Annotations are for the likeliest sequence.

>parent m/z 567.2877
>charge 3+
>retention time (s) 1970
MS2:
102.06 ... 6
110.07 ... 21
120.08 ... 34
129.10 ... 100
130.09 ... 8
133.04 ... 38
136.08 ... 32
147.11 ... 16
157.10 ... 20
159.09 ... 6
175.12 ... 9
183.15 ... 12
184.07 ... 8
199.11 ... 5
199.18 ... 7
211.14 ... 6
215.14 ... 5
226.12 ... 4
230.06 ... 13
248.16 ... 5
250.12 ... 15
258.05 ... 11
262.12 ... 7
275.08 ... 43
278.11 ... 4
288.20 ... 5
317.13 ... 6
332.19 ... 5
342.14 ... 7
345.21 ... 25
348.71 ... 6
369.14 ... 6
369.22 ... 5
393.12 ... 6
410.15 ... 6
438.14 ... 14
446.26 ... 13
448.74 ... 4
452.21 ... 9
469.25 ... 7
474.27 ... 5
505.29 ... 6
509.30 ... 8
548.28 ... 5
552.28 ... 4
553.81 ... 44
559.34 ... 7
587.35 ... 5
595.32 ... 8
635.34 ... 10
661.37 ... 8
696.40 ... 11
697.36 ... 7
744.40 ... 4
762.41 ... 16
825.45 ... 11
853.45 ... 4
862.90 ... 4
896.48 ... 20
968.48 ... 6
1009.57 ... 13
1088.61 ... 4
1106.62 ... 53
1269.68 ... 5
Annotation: 147.11 [y1] | 248.16 [y2] | 345.21 [y3] | 446.26 [y4] | 559.34 [y5] | 696.40 [y6] | 348.71 [y6^2] | 825.45 [y7] | 896.48 [y8] | 448.74 [y8^2] | 1009.57 [y9] | 505.29 [y9^2] | 1106.62 [y10] | 553.81 [y10^2] | 1269.68 [y11] | 635.34 [y11^2] | 548.28 [y14^3] | 157.10 [b2] | 317.13 [b3] | 130.09 [y1-17] | 1088.61 [y10-18] | 129.10 [a2] | 183.15 [PL-28 internal] | 199.11 [TP internal] | 211.14 [PL internal] | 215.14 [LT internal] | 250.12 [NY-28 internal] | 275.08 [C[+57.0215]N internal] | 278.11 [NY internal] | 438.14 [C[+57.0215]NY internal] | 661.37 [PLAEHL internal] | 102.06 [imm E] | 110.07 [imm H] | 133.04 [imm C(cam)] | 136.08 [imm Y]
Proposed peptide: GVC[+57.0215]NYPLAEHLTPTK
Estimated confidence: 0.99
Modified residues: carbamidomethylation on C3
Molecular formula: C75H118N20O23S
Calculated monoisotopic mass: 1698.8399 Da
Cleavages seen: 14 of 14
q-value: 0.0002
Protein: Bone morphogenetic protein 10 (BMP10, O95393)
Location: 354-368
Species: Homo sapiens
Precursor neutral mass: 1698.841 Da
Stretches of unproven order: none

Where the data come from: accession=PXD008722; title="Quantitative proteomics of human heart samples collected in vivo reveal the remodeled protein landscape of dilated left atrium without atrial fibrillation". The sample was taken from Homo sapiens. Sample conditions: material: right atrium biopsy; clinical group: mitral valve regurgitation; fraction: 9. Protein cleavage by trypsin. The instrument was Q Exactive, and the fragmentation method was HCD.